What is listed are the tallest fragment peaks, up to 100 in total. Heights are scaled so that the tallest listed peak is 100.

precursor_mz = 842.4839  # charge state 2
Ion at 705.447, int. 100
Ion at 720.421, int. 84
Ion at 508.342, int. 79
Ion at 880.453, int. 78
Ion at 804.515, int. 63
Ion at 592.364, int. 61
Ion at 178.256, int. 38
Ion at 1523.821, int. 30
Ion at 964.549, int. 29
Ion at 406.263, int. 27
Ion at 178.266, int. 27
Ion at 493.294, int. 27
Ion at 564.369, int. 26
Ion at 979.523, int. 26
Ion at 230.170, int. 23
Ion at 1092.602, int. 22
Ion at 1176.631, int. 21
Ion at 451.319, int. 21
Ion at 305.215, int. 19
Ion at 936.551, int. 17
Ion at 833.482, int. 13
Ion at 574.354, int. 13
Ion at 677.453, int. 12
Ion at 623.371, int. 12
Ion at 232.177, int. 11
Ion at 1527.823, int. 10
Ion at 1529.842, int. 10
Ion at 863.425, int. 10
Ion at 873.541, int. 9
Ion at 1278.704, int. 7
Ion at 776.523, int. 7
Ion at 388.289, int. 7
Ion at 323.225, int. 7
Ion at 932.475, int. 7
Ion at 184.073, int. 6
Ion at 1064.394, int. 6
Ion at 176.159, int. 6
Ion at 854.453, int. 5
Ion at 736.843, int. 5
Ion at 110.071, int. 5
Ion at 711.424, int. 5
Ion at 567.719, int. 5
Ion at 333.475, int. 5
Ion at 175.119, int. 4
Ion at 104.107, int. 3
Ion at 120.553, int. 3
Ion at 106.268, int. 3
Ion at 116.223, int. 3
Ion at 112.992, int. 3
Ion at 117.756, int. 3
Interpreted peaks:
mz,ion
451.319,y(1)
508.342,y(2)
623.371,y(3)
720.421,y(4)
880.453,y(5)
979.523,y(6)
1092.602,y(7)
1278.704,y(9)
406.263,b(1)
493.294,b(2)
592.364,b(3)
705.447,b(4)
804.515,b(5)
964.549,b(6)
1176.631,b(8)
863.425,y(5)-NH3
574.354,b(3)-H2O
564.369,a(3)
677.453,a(4)
776.523,a(5)
936.551,a(6)
833.482,prec-H2O(2+)
305.215,whole tag
Ranked matches:
1. (+304.21)-TSVLVC(+57.02)PDGK(+304.21) (0.99)
PTMs: a TMTpro tag on the N-terminus, carbamidomethylation on C6 and a TMTpro tag on K10 | Precursor mass error: +0.6 ppm | Backbone bonds with an ion: 9 of 9 | Source protein: Isocitrate dehydrogenase [NADP], mitochondrial (Idh2, P54071) | Protein positions: 331-340 | Organism: Mus musculus | Measured neutral mass: 1682.953 Da

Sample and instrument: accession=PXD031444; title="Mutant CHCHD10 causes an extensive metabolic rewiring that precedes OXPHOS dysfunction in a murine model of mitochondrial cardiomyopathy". This sample is of Mus musculus origin. Experimental condition: material: heart. The digesting enzyme was trypsin. The mass spectrometer used was Orbitrap Fusion Lumos, with HCD as the fragmentation method.